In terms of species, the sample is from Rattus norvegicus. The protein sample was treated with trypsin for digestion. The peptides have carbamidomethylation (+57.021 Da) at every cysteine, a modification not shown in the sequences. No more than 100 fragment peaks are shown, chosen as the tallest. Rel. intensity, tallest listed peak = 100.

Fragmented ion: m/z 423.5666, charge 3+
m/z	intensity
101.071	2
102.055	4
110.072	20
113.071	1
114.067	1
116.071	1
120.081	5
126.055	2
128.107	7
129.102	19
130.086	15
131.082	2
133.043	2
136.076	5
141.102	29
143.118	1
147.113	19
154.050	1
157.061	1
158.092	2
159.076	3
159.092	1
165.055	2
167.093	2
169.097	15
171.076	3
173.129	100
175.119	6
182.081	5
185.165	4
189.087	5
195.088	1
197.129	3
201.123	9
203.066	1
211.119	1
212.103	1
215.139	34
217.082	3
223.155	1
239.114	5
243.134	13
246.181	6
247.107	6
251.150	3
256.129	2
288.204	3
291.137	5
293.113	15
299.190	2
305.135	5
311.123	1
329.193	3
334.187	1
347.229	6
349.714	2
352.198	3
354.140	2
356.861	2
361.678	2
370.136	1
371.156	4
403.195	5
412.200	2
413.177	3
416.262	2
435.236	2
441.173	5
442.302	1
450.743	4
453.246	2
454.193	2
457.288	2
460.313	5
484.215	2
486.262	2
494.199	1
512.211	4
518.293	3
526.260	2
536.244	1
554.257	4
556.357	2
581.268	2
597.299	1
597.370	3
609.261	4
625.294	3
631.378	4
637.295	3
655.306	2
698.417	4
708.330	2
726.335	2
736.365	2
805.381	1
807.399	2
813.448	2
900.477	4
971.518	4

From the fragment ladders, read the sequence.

The precursor m/z of 423.5666 at charge 3+ translates to a neutral mass of 1267.678 Da.

y ions read from the C-terminal end; the starting point is water plus a proton (19.018):
y1 147.113: +128.095 = K
y2 246.181: +99.068 = V
y3 347.229: +101.048 = T
y4 460.313: +113.084 = L/I
y5 597.370: +137.057 = H
y6 698.417: +101.047 = T
y7 813.448: +115.031 = D
y8 900.477: +87.029 = S
y9 971.518: +71.041 = A
From the last y ion up to MH+: 297.17 = an open gap

From these steps alone: <gap 297.17>ASDTHLTVK. L is written for L/I.

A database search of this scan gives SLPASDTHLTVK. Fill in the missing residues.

297.17 Da is SLP, whose residues add up to 297.169.
The whole peptide comes to 1267.677 Da, against 1267.678 measured.

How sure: very strong, 99%
Ions assigned: 110.072 is immonium H, 129.102 is y1-H2O, 130.086 is y1-NH3, 147.113 is y1, 173.129 is a2, 201.123 is b2, 246.181 is y2, 256.129 is internal PAS, 299.190 is y5++, 334.187 is internal THL-H2O, 347.229 is y3, 349.714 is y6++, 352.198 is internal THL, 354.140 is internal DTH, 356.861 is y10+++, 371.156 is internal PASD, 441.173 is internal SDTH, 442.302 is y4-H2O, 450.743 is y8++, 453.246 is internal THLT, 460.313 is y4, 486.262 is y9++, 597.370 is y5, 609.261 is internal PASDTH, 698.417 is y6, 813.448 is y7, 900.477 is y8, 971.518 is y9